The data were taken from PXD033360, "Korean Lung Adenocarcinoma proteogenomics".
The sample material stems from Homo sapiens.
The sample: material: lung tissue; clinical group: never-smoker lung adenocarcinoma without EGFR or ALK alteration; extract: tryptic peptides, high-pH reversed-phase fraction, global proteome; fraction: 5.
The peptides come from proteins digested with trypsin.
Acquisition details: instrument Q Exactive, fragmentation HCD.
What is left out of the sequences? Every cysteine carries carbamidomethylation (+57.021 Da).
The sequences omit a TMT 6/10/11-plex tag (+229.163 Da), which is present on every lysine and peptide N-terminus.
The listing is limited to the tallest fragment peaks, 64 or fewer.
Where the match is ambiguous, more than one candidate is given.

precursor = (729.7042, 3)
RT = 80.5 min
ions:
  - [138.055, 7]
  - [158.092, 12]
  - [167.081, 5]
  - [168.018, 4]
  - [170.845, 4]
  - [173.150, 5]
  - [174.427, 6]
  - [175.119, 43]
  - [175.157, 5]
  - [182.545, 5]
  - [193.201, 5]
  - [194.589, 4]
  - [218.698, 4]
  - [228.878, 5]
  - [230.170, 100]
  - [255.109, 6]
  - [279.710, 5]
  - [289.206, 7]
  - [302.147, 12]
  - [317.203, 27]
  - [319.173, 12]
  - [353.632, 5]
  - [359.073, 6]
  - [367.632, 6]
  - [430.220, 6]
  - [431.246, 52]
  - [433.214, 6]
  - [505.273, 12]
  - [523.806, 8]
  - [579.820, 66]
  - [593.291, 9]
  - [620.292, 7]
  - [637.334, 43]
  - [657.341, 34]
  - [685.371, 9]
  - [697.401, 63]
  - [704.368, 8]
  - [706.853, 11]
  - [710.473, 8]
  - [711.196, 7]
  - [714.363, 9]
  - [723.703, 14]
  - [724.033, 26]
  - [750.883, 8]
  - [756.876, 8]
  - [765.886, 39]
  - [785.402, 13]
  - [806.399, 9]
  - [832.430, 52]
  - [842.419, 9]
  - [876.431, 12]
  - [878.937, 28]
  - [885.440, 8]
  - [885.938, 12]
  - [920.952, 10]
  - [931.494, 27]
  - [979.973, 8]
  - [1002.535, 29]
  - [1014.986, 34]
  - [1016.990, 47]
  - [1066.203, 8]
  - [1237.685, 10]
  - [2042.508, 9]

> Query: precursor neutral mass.
2186.091 Da = 3 × (m/z − 1.00728).

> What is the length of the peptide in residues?
20 residues.

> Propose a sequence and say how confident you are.
SNPEGAEDRAVGAQASVGSR
Probability: 99%

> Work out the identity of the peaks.
175.119	y1 +R
319.173	y3 +GS
505.273	y5 +SV
704.368	y7 +QA
832.430	y9 +GA
931.494	y10 +V
1002.535	y11 +A
579.820	y12++ +R
637.334	y13++ +D
765.886	y16++ +GAE
878.937	y18++ +PE
317.203	b1 +S
431.246	b2 +N
657.341	b4 +PE
714.363	b5 +G
785.402	b6 +A
593.291	b9++ +EDR
706.853	b12++ +AVG
806.399	b14++ +AQ
885.440	b16++ +AS
158.092	y1-NH3
302.147	y3-NH3
756.876	y16-H2O++
620.292	b10-NH3++
876.431	b16-H2O++
289.206	a1
723.703	parent-H2O+++
724.033	parent-NH3+++
230.170	intact tag
885.938	b16++ iso1

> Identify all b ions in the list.
b1, b2, b4, b5, b6, b9, b12, b14 and b16.

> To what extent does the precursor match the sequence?
The deviation from the calculated m/z of 729.7032 is +1.3 ppm.

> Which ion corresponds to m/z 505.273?
At m/z 505.273 the ion is y5, which denotes the last 5 residues (SVGSR), charge 1+.